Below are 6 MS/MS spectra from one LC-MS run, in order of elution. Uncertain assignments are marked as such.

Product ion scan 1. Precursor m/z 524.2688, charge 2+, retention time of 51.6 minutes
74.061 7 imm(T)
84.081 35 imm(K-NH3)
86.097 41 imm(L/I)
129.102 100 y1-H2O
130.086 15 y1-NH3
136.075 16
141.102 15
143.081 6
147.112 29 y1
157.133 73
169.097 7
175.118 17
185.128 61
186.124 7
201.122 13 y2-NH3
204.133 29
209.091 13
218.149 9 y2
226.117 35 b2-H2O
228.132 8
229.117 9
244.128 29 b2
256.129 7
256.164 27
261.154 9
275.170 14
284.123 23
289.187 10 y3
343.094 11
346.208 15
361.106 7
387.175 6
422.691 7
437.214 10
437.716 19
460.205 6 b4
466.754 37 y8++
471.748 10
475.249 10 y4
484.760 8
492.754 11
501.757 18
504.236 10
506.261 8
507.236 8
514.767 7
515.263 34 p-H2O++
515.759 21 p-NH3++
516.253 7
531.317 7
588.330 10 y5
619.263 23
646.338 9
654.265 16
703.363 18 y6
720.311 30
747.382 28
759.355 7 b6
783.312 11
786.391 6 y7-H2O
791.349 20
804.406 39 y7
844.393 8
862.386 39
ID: DKTDIE(cam)AAK
Probability correct: 75%

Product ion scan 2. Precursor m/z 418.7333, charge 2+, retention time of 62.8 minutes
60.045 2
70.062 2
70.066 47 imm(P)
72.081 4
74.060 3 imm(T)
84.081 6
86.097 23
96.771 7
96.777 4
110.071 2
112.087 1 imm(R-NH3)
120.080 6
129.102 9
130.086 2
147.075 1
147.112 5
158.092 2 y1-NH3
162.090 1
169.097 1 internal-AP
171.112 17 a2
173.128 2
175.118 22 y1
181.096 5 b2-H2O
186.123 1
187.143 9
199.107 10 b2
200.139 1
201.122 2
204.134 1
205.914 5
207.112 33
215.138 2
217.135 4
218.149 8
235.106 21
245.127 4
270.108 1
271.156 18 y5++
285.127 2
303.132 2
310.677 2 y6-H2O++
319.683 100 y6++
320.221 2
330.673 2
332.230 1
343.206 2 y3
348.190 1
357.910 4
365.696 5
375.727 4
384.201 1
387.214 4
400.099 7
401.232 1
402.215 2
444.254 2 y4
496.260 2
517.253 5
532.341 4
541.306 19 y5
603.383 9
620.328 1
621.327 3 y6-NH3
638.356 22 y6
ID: PTPPTAPR
Probability correct: 98%

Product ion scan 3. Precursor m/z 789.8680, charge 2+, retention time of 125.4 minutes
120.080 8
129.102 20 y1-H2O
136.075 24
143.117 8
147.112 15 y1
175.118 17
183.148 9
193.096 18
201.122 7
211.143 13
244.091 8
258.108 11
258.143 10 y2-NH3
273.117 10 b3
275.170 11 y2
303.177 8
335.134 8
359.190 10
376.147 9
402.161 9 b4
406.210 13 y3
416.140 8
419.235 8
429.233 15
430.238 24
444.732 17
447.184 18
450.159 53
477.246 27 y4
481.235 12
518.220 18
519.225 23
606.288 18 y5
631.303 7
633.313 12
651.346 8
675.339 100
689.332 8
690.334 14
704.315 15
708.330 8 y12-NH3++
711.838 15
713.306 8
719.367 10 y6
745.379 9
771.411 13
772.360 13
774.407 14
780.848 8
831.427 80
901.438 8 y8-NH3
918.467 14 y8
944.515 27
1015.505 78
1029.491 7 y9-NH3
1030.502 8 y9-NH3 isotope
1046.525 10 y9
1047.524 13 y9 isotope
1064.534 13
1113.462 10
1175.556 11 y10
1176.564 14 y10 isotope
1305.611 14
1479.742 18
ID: GSQEEQQALEAMQK selected as M+2
Probability correct: 98%

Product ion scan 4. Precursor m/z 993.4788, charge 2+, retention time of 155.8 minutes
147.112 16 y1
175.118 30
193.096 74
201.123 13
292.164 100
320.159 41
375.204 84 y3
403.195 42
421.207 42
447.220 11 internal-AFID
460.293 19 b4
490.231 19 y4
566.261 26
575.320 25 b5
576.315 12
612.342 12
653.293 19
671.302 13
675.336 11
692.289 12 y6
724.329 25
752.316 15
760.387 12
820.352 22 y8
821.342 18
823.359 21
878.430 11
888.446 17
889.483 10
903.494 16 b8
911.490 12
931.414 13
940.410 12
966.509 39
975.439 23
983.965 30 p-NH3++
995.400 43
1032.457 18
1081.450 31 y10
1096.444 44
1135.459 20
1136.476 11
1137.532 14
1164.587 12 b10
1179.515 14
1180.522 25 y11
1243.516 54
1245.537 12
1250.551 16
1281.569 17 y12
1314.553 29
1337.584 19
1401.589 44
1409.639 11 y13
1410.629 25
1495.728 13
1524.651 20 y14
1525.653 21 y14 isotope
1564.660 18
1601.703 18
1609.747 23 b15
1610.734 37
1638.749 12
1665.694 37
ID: KAFIDQTVNFGASDDPMK selected as M+2
Probability correct: 99%

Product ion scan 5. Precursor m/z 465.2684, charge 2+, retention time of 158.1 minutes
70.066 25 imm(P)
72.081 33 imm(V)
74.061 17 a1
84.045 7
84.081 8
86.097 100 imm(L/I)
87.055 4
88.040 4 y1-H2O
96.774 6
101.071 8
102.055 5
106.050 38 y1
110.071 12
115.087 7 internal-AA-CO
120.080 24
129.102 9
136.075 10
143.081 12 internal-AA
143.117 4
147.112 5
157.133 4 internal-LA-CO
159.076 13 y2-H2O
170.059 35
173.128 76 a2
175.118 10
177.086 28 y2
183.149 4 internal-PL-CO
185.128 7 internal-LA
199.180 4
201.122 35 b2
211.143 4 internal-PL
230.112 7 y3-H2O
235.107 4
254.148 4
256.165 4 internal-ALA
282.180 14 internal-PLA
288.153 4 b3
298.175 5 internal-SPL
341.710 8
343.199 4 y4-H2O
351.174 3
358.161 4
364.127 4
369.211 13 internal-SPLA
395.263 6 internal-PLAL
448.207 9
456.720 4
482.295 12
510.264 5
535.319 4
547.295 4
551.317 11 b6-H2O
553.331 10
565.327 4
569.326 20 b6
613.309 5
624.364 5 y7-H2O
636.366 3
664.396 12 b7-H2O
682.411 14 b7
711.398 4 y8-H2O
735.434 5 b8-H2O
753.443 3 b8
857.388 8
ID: TVSPLALAAS
Probability correct: 99%

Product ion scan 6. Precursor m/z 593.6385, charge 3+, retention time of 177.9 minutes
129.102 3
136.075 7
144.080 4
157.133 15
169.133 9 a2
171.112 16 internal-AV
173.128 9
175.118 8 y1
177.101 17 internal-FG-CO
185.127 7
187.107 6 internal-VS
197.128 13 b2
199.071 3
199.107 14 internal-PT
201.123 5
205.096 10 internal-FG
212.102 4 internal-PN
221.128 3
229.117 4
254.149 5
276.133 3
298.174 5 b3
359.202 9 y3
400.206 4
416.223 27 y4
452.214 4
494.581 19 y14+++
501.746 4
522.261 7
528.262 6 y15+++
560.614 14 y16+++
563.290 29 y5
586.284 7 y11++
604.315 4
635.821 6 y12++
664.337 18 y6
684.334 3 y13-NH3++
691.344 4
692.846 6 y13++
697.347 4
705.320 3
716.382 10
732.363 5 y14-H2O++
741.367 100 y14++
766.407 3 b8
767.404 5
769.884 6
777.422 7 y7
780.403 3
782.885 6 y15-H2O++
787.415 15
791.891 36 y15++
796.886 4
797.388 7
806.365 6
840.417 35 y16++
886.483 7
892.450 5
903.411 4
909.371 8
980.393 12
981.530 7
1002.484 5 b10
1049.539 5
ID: VPTPNVSAVDLTFGPSR, carrying a sodium ion in place of a proton (+21.982 Da) at an undetermined site
Probability correct: 90%

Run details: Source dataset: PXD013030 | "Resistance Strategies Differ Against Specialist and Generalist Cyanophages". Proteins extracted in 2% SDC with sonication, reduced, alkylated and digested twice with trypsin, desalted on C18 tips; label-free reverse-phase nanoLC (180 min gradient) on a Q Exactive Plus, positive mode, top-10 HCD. Sample details: organism: Synechococcus; treatment: cyanophage infection. Protein cleavage by trypsin. Tandem mass spectra were obtained by HCD.